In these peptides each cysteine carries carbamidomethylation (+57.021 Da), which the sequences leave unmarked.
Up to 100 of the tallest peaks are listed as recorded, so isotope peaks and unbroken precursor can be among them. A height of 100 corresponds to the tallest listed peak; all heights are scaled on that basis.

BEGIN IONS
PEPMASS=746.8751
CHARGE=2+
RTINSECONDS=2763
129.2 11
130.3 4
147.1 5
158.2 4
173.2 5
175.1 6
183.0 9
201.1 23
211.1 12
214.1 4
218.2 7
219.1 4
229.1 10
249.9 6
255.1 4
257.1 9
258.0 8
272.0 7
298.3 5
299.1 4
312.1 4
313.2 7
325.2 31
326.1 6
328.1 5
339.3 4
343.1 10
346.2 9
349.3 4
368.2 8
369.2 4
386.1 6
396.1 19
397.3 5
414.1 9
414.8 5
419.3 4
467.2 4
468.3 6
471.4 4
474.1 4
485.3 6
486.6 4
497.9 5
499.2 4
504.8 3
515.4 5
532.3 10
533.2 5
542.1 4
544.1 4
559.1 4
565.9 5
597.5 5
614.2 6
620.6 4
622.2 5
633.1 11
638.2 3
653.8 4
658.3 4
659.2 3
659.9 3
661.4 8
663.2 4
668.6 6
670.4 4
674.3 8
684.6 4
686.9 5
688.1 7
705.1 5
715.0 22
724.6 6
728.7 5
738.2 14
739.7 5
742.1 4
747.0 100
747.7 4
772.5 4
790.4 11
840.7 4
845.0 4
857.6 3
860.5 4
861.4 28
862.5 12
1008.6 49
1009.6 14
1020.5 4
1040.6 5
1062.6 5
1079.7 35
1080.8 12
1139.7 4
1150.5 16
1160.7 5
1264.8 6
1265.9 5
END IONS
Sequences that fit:
* EVNAAFAEEWKAK (0.99)
Formula: C68H101N17O21
Monoisotopic mass: 1491.7358 Da
Precursor mass error: -0.1 ppm
Backbone bonds with an ion: 11 of 12
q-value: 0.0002
Order not shown by the fragments: E1-V2
Fragment annotation:
147.1	y1
201.1	a2
211.1	b2-H2O
218.2	y2
229.1	b2
325.2	b3-H2O
343.1	b3
346.2	y3
386.1	a4
414.1	b4
467.2	b5-H2O
485.3	b5
504.8	y8++
532.3	y4
533.2	y4 isotope
614.2	b6-H2O
661.4	y5
790.4	y6
861.4	y7
862.5	y7 isotope
1008.6	y8
1009.6	y8 isotope
1079.7	y9
1080.8	y9 isotope
1150.5	y10
1264.8	y11
1265.9	y11 isotope

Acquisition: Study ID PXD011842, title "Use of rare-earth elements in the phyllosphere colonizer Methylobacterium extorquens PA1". The sample derives from Methylorubrum extorquens PA1. Experimental condition: strain: PA1; material: bacterial cells. The peptides come from proteins digested with trypsin. Spectra were acquired by HCD fragmentation; the instrument was Orbitrap Fusion. Fragment masses are of low resolution, good to about 0.5 m/z.